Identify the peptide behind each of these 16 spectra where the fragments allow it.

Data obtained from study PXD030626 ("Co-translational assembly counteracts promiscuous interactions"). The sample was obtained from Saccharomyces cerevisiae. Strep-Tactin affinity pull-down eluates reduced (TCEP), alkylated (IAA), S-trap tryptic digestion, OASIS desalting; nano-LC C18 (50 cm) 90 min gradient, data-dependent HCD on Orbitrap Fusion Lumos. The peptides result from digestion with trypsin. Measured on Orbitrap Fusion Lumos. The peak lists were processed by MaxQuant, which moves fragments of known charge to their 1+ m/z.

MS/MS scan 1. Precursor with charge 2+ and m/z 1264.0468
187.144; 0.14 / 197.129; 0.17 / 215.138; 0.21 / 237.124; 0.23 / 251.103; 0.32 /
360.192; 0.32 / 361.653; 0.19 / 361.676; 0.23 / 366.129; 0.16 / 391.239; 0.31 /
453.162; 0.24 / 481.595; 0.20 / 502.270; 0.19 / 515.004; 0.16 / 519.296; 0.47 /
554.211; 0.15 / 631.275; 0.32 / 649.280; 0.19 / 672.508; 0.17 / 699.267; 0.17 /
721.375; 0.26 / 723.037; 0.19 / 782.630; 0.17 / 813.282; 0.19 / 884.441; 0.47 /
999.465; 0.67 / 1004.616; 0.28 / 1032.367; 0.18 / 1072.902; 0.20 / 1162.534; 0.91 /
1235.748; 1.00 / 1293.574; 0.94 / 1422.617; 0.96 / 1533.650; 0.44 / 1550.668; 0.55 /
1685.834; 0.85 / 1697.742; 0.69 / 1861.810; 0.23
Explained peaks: y3 +MIK (391.239) | y4 +Q (519.296) | y6 +CV (721.375) | y7 +Y (884.441) | y8 +D (999.465) | y9 +Y (1162.534) | y10 +M (1293.574) | y11 +E (1422.617) | y12 +Q (1550.668) | y13 +F (1697.742) | b2 +IT (215.138) | y4-17 (502.270) | y12-17 (1533.650) | b2-18 (197.129) | b3-18 (360.192) | b6-18 (649.280) | a2 (187.144) | internal-YS (251.103) | internal-SDY (366.129) | internal-YSSD (453.162)
ID: ITYSSDYFQEMYDYCVQMIK (almost certain, 99%)
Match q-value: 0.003; Taxon: Saccharomyces cerevisiae

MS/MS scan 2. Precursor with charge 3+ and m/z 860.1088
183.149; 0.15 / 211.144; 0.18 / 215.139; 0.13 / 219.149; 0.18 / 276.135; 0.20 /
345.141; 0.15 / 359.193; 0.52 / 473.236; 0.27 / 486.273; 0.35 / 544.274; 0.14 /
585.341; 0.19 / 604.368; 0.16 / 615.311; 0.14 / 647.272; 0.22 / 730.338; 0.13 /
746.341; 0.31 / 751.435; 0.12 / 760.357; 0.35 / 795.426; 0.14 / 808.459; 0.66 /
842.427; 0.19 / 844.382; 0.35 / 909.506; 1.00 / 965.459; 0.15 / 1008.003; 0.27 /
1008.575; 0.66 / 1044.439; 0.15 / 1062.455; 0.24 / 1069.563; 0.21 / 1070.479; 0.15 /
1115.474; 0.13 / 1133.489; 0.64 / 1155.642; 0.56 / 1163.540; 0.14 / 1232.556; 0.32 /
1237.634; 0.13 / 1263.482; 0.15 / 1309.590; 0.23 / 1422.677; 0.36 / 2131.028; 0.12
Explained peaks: y6 (604.368) | y7 +F (751.435) | y8 +G (808.459) | y9 +T (909.506) | y10 +V (1008.575) | y11 +F (1155.642) | b2 +LT (215.139) | b9 (965.459) | b12 +TEN (1309.590) | b13 +L (1422.677) | internal-TEN (345.141)
ID: LTSFDSSQVTENLFVTGFSTGVIK as its M+1 isotope (highly likely, 90%)
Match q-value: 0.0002; Taxon: Saccharomyces cerevisiae

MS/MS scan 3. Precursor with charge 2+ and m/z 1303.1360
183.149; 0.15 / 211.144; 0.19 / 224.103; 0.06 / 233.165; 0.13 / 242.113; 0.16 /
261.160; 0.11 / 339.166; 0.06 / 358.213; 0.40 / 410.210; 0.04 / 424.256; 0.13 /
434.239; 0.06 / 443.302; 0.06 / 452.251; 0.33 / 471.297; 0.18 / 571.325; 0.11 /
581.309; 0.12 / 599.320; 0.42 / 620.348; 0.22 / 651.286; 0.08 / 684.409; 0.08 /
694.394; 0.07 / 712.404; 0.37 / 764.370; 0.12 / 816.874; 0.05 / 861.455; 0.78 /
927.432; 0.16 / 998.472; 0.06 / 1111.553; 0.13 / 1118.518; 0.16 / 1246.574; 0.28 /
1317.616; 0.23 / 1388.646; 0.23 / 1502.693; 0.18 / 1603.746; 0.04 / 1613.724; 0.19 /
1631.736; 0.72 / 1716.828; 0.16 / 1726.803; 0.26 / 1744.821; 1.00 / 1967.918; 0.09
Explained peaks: y3 +FIM (410.210) | y5 +PI (620.348) | y8 +PGS (861.455) | b9 (1118.518) | b10 +Q (1246.574) | b11 +A (1317.616) | b12 +A (1388.646) | b13 +N (1502.693) | b14 +E (1631.736) | b15 +I (1744.821) | b14-18 (1613.724) | b15-18 (1726.803) | b18-18 (1967.918) | a14 (1603.746) | a15 (1716.828) | internal-IP-28 (183.149) | internal-IP (211.144) | internal-PGS-18 (224.103) | internal-FI-28 (233.165) | internal-PGS (242.113) | internal-FI (261.160) | internal-PGSP (339.166) | internal-PIF (358.213) | internal-PGSPI (452.251) | internal-PIFI (471.297) | internal-PGSPIF (599.320)
ID: EEDFIALYHQAANEIPGSPIFIM (highly likely, 90%)
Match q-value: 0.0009; Taxon: Saccharomyces cerevisiae

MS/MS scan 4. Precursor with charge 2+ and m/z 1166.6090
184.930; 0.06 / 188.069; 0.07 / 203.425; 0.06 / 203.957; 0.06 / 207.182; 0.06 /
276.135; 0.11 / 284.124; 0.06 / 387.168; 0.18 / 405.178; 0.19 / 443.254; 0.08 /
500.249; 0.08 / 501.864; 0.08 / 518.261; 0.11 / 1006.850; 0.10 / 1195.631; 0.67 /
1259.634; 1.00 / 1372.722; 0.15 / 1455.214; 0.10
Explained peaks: y11 (1259.634) | y12 +L (1372.722) | b3 +EFQ (405.178) | b4 +I (518.261) | y11-64 (1195.631) | b3-18 (387.168) | b4-18 (500.249) | internal-FQ (276.135)
ID: EFQIIDTLLPGLQDEVM[Oxidation]NIK (about even, 55%) / none of these (about even, 45%)

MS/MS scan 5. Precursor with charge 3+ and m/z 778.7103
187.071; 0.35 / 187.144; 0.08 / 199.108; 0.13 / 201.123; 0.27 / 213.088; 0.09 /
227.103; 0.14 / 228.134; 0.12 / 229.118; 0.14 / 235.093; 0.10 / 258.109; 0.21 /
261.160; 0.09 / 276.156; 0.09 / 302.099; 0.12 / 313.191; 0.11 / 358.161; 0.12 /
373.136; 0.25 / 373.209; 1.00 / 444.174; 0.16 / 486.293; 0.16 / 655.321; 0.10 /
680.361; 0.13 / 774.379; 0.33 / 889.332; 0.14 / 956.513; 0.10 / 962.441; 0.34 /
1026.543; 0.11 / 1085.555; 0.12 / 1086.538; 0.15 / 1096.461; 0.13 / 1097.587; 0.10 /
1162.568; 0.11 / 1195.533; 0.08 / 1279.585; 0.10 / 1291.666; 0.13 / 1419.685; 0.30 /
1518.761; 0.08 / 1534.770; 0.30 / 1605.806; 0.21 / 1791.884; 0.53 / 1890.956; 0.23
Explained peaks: y2 +EK (276.156) | y3 +P (373.209) | y4 +L (486.293) | y9 (1026.543) | y10 +A (1097.587) | y12 +GH (1291.666) | y14 +GW (1534.770) | y15 +A (1605.806) | y16 +W (1791.884) | y17 +V (1890.956) | b2 +AD (187.071) | b3 +A (258.109) | b4 +D (373.136) | b5 +A (444.174) | internal-PE-28 (199.108) | internal-PE (227.103) | internal-DAD (302.099)
ID: ADADAVWAGWGHASENPLLPEK (more likely than not, 75%) / none of these (less likely, 25%)

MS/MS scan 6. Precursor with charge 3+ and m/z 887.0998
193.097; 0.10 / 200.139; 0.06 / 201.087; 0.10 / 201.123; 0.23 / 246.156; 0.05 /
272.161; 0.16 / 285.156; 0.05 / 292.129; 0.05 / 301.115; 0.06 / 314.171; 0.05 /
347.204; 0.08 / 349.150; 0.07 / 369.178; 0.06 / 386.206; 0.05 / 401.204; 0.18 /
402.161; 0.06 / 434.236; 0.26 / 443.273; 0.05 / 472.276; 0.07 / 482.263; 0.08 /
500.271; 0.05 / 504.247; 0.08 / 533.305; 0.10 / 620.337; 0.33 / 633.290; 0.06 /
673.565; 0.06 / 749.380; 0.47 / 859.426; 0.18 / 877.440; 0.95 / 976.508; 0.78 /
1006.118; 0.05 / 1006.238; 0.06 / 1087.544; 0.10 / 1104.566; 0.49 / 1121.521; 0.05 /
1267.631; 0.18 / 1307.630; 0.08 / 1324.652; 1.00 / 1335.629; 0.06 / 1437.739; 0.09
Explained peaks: y2 +AR (246.156) | y3 +T (347.204) | y4 +S (434.236) | y5 +V (533.305) | y6 +S (620.337) | y7 +E (749.380) | y8 +Q (877.440) | y9 +V (976.508) | y10 +Q (1104.566) | y11 +Y (1267.631) | y12 +G (1324.652) | y13 +I (1437.739) | b2 +SL (201.123) | b3 +A (272.161) | b4 +E (401.204) | b5 +V (500.271) | y8-18 (859.426) | y10-17 (1087.544) | y12-17 (1307.630) | b5-18 (482.263) | a5 (472.276) | internal-AE (201.087) | internal-NIG (285.156) | internal-YQ (292.129) | internal-GEN (301.115) | internal-LAE (314.171) | internal-GYQ (349.150) | internal-TGEN (402.161)
ID: SLAEVSYATGENIGYQVQESVSTAR (almost certain, 99%)
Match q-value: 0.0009; Taxon: Saccharomyces cerevisiae

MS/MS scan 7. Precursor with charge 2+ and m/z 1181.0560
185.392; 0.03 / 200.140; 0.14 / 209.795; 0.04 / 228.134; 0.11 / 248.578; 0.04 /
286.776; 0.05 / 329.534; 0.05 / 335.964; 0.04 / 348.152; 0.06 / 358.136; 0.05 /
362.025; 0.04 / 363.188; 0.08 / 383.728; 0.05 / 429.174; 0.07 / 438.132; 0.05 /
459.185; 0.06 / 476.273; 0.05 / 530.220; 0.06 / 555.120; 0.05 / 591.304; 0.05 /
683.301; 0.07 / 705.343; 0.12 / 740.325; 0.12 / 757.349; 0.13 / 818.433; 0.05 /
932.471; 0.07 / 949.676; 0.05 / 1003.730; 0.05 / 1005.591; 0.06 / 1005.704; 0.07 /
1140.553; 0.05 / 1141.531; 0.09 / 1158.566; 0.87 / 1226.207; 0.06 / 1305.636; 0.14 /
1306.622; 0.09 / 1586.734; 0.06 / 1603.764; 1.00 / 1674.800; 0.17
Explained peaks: y3 +SEK (363.188) | y4 +L (476.273) | y5 +D (591.304) | y6 +N (705.343) | y7 +L (818.433) | y8 +N (932.471) | y10 +PE (1158.566) | y11 +F (1305.636) | y14 +PSN (1603.764) | y15 +A (1674.800) | b2 +NI (228.134) | b7 (757.349) | y10-18 (1140.553) | y10-17 (1141.531) | y14-17 (1586.734) | b7-17 (740.325) | a2 (200.140) | internal-NDQ (358.136) | internal-NDQA (429.174) | internal-TNDQ (459.185) | internal-PENLND (683.301)
ID: NITNDQAPSNFPENLNDLSEK as its M+1 isotope (almost certain, 99%)
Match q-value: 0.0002; Taxon: Saccharomyces cerevisiae

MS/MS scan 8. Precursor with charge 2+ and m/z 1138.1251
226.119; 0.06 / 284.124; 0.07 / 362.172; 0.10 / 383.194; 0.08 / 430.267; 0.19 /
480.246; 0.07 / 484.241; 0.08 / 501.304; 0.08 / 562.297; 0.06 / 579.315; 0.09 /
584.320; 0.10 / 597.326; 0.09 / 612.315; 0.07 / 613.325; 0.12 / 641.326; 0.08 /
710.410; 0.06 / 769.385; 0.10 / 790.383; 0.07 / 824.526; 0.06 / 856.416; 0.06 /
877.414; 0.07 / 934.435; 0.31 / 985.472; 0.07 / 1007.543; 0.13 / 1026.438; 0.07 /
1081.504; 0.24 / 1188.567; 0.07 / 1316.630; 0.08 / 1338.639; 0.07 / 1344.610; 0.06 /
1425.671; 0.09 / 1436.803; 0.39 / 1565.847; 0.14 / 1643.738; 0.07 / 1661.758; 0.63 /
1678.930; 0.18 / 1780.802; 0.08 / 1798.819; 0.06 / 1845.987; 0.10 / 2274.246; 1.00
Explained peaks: y4 (430.267) | y5 +A (501.304) | y8 +PIL (824.526) | y13 (1436.803) | y14 +E (1565.847) | y15 +I (1678.930) | b3 +PDA (284.124) | b4 +V (383.194) | b5 +T (484.241) | b6 +I (597.326) | b7 +I (710.410) | b17 (1845.987) | b6-18 (579.315)
ID: PDAVTIIEPKEEEPILAPSVK (highly likely, 90%)
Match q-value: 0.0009; Taxon: Saccharomyces cerevisiae

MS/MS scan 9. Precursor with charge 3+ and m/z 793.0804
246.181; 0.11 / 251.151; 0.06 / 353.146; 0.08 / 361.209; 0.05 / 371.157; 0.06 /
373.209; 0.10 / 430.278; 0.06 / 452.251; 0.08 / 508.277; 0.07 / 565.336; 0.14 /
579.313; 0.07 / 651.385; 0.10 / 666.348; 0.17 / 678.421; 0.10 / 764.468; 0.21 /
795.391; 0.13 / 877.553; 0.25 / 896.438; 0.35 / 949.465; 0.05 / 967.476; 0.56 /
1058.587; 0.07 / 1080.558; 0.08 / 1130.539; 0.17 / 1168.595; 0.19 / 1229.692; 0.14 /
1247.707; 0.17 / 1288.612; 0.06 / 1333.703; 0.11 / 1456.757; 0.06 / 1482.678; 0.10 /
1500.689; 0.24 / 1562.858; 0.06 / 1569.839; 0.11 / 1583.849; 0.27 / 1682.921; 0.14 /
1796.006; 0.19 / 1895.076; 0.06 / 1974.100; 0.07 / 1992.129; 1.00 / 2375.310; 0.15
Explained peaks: y2 +VK (246.181) | y3 +D (361.209) | y4 +F (508.277) | y5 +A (579.313) | y6 +S (666.348) | y7 +E (795.391) | y8 +T (896.438) | y9 +A (967.476) | y10 +Y (1130.539) | y12 +GT (1288.612) | y14 +PD (1500.689) | b7 (651.385) | b8 +I (764.468) | b9 +L (877.553) | b13 (1247.707) | y9-18 (949.465) | y14-18 (1482.678) | y21-18^2+ (1080.558) | b9-18^2+ (430.278) | b13-18 (1229.692) | internal-PDGT (371.157) | internal-PTGPV (452.251) | internal-PTGPVI (565.336)
ID: AKPTGPVILPDGTYATESAFDVK (almost certain, 99%)
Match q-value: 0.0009; Taxon: Saccharomyces cerevisiae

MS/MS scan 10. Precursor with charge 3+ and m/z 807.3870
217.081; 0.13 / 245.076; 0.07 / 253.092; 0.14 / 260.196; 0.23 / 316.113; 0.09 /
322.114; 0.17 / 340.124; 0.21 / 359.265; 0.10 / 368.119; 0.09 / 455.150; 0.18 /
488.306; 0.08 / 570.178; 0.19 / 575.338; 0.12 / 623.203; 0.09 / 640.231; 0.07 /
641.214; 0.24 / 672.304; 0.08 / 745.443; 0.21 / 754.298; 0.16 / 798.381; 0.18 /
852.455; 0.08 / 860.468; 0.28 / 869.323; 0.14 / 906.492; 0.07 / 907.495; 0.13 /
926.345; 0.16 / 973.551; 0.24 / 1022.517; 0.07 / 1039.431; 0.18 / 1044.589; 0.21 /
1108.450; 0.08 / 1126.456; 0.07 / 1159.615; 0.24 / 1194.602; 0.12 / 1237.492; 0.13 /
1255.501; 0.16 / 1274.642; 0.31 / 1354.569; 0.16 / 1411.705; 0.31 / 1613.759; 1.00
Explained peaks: b3 +SDH (340.124) | b4 +D (455.150) | b5 +N[Deamidated] (570.178) | b6 +A (641.214) | b7 +I (754.298) | b8 +D (869.323) | b9 +G (926.345) | b10 +L (1039.431) | b11 +S (1126.456) | b12 +E (1255.501) | b13 +V (1354.569) | b15^2+ +IK (798.381) | b3-18 (322.114) | b6-18 (623.203) | b11-18 (1108.450) | b12-18 (1237.492) | internal-DHD (368.119)
ID: SDHDN[Deamidated]AIDGLSEVIKM[Oxidation]LSTDDK (about even, 55%) / none of these (about even, 45%)

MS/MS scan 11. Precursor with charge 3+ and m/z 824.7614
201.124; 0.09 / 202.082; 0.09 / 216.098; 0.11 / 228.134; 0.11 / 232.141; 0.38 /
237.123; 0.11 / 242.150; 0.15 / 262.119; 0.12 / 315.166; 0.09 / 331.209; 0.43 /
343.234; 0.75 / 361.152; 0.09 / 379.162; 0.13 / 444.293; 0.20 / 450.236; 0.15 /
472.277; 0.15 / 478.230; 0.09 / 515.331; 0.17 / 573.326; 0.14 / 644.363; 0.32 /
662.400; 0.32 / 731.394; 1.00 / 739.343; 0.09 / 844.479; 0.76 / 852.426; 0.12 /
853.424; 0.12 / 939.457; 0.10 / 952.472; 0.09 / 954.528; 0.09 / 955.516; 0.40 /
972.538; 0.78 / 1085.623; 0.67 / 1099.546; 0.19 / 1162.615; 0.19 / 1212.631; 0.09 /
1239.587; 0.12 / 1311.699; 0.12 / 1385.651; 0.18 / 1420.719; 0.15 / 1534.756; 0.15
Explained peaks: y3 +PVK (343.234) | y4 +E (472.277) | y5 +T (573.326) | y6 +A (644.363) | y7 +S (731.394) | y8 +L (844.479) | y9 +Q (972.538) | y10 +L (1085.623) | b3 +YTN (379.162) | b4 +V (478.230) | b6 +FN (739.343) | b7 +L (852.426) | b12 (1385.651) | y9-18 (954.528) | y9-17 (955.516) | b3-18 (361.152) | a2 (237.123) | a4 (450.236) | internal-LS (201.124) | internal-SN (202.082) | internal-TN (216.098) | internal-NL (228.134) | internal-LQ (242.150) | internal-FN (262.119) | internal-TNV (315.166) | b7 M+1 (853.424)
ID: YTNVFNLASNNFLQLSATEPVK as its M+2 isotope (almost certain, 99%)
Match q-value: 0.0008; Taxon: Saccharomyces cerevisiae

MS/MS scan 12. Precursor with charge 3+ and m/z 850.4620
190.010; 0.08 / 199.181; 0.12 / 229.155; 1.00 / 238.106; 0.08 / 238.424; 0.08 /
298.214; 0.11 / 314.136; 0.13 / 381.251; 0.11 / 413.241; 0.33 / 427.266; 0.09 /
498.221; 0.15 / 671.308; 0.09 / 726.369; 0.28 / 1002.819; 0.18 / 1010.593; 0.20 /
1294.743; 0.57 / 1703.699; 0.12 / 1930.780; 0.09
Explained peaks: y2 +PL (229.155) | y4 +PS (413.241) | y7 +PDT (726.369) | b3 +ILA (298.214) | b10 (1010.593) | b13 +VNA (1294.743) | b4-18 (381.251) | a2 (199.181) | internal-TPD (314.136) | internal-PDTPS (498.221)
ID: ILATLQGLEAVNAVLESTPDTPSPL (highly likely, 90%)
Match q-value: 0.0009; Taxon: Saccharomyces cerevisiae

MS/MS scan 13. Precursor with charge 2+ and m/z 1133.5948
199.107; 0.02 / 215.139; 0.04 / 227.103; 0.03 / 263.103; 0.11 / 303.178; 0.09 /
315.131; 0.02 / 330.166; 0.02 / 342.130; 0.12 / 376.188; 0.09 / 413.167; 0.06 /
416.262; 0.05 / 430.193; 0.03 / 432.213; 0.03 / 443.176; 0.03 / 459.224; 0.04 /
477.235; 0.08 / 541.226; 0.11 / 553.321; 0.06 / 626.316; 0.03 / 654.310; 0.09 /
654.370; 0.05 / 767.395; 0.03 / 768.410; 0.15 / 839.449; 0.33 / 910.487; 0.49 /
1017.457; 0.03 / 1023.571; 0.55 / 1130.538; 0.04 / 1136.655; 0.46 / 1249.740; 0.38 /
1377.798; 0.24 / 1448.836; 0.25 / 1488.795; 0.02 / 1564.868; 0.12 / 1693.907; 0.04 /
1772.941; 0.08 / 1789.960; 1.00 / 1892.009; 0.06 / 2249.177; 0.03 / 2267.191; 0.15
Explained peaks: y3 +GAR (303.178) | y4 +L (416.262) | y5 +H (553.321) | y6 +T (654.370) | y7 +N (768.410) | y8 +A (839.449) | y9 +A (910.487) | y10 +L (1023.571) | y11 +L (1136.655) | y12 +L (1249.740) | y13 +Q (1377.798) | y14 +A (1448.836) | y17 +PED (1789.960) | b2 +FD (263.103) | b3 +L (376.188) | b4 +T (477.235) | b9 (1017.457) | b10 +L (1130.538) | y17-17 (1772.941) | b4-18 (459.224) | internal-TP (199.107) | internal-LT (215.139) | internal-PE (227.103) | internal-DAQ (315.131) | internal-DLT (330.166) | internal-PED (342.130) | internal-PEDA (413.167) | internal-TPED (443.176) | internal-PEDAQ (541.226) | internal-PEDAQL (654.310)
ID: FDLTPEDAQLLLAANTHLGAR (almost certain, 99%)
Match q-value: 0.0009

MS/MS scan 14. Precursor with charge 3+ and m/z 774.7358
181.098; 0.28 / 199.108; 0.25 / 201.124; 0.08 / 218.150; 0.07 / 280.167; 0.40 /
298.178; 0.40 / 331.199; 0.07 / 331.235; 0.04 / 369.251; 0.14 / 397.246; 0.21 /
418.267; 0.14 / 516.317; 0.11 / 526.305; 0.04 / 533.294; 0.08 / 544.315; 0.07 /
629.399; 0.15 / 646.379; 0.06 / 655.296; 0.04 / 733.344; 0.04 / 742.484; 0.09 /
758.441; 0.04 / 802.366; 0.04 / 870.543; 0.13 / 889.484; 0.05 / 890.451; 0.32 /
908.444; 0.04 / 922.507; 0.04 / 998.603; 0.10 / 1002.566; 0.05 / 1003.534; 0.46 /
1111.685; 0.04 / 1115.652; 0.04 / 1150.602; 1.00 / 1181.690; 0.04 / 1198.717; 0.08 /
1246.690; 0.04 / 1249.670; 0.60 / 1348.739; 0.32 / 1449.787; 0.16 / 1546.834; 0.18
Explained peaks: y3 +ALK (331.235) | y7 (758.441) | y8 +M (889.484) | y9 +I (1002.566) | y10 +I (1115.652)
ID: NGFMEAQGAGIQIIMQADLALK as its M+3 isotope (about even, 60%) / none of these (about even, 40%)

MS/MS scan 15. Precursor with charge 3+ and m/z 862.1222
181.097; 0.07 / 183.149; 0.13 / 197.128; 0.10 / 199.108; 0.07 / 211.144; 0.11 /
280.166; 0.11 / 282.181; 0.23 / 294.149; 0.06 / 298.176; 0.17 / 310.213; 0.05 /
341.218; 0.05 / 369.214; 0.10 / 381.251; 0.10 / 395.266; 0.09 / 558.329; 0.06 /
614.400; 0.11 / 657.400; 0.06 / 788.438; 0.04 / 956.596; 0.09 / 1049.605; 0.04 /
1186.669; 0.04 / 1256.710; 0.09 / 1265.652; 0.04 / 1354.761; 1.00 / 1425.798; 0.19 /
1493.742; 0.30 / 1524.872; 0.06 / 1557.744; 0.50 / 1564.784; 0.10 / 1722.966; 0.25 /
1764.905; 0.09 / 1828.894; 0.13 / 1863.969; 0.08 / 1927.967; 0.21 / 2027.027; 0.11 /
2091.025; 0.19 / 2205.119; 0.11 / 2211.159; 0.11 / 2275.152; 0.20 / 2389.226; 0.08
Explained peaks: y2 +M[Oxidation]K (294.149) | y7 (788.438) | y13 (1557.744) | y16 +SLA (1828.894) | y17 +V (1927.967) | y18 +Y (2091.025) | y20 +AL (2275.152) | b2 +VP (197.128) | b3 +I (310.213) | b4 +A (381.251) | b6 +LY (657.400) | y11-64 (1265.652) | y13-64 (1493.742) | y14-64 (1564.784) | y16-64 (1764.905) | y17-64 (1863.969) | y18-64 (2027.027) | y20-64 (2211.159) | internal-PIA (282.181) | internal-SLAP (369.214) | internal-PIAL (395.266) | internal-PIALY (558.329)
ID: VPIALYVSLAPMYLENPLQGVM[Oxidation]K and a sodium ion in place of a proton (+21.982 Da), position not fixed by the fragments (about even, 40%) / none of these (about even, 60%)

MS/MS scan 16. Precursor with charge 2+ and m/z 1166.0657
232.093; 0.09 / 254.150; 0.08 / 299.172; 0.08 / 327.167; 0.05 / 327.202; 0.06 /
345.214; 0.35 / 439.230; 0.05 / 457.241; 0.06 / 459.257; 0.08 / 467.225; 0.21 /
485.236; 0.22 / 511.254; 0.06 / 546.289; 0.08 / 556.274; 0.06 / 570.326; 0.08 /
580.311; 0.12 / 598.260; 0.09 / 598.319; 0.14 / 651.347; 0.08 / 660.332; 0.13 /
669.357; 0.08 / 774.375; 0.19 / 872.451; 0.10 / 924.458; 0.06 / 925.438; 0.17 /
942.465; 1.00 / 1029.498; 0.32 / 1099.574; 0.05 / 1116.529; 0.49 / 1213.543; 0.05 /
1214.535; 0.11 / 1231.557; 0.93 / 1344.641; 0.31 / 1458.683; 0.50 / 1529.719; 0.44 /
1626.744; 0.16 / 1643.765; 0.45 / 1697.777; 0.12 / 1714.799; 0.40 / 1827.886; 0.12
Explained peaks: y3 +PTK (345.214) | y4 +N (459.257) | y5 +S (546.289) | y6 +N (660.332) | y7 +N (774.375) | y9 +PA (942.465) | y10 +S (1029.498) | y11 +S (1116.529) | y12 +D (1231.557) | y13 +I (1344.641) | y14 +N (1458.683) | y15 +A (1529.719) | y16 +N (1643.765) | y17 +A (1714.799) | y18 +L (1827.886) | b3 +SGS (232.093) | b10 (872.451) | b12 +NI (1099.574) | y3-18 (327.202) | y9-18 (924.458) | y9-17 (925.438) | y12-18 (1213.543) | y12-17 (1214.535) | y16-17 (1626.744) | y17-17 (1697.777) | b4-18 (327.167) | b6-18 (485.236) | b7-18 (598.319) | b8-18 (669.357) | internal-LAN (299.172) | internal-PANNSN (598.260)
ID: SGSIGTLANANIDSSPANNSNPTK as its M+1 isotope (almost certain, 99%)
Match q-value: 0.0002; Taxon: Saccharomyces cerevisiae